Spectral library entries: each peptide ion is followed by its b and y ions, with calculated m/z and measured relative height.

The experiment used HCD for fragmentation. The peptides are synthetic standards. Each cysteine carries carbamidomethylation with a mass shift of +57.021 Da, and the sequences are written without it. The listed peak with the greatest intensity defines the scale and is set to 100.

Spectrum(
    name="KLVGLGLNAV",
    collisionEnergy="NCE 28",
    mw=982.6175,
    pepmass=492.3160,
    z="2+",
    moz=[118.086, 189.123, 242.186, 303.166, 341.255, 398.258, 416.250, 433.777, 473.272, 511.360, 568.382, 586.356, 643.377, 681.466, 742.446, 795.509, 866.546],
    intensity=[39, 59, 11, 18, 34, 14, 2, 24, 7, 52, 30, 1, 8, 54, 6, 100, 50],
    annotation=["y1", "y2", "b2", "y3", "b3", "b8++", "y4", "b9++", "y5", "b5", "b6", "y6", "y7", "b7", "y8", "b8", "b9"]
)

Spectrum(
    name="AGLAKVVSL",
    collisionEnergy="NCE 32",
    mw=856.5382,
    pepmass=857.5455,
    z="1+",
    moz=[219.134, 242.150, 313.187, 318.202, 441.282, 540.350, 545.366, 616.403, 639.419, 726.451],
    intensity=[2, 31, 41, 1, 22, 100, 11, 3, 56, 12],
    annotation=["y2", "b3", "b4", "y3", "b5", "b6", "y5", "y6", "b7", "b8"]
)

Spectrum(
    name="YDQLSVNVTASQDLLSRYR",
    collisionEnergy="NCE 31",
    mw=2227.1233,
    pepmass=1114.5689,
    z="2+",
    moz=[175.119, 279.098, 338.182, 407.156, 520.240, 607.272, 704.881, 761.902, 807.484, 811.436, 854.952, 911.495, 919.452, 922.510, 975.524, 1033.037, 1091.537, 1309.686, 1408.754, 1421.654, 1522.797],
    intensity=[8, 2, 2, 9, 3, 2, 3, 2, 20, 3, 5, 3, 3, 2, 100, 2, 2, 3, 2, 3, 2],
    annotation=["y1", "b2", "y2", "b3", "b4", "b5", "y12++", "y13++", "y6", "y14++", "y15++", "y16++", "b8", "y7", "y17++", "y18++", "b10", "y11", "y12", "b13", "y13"]
)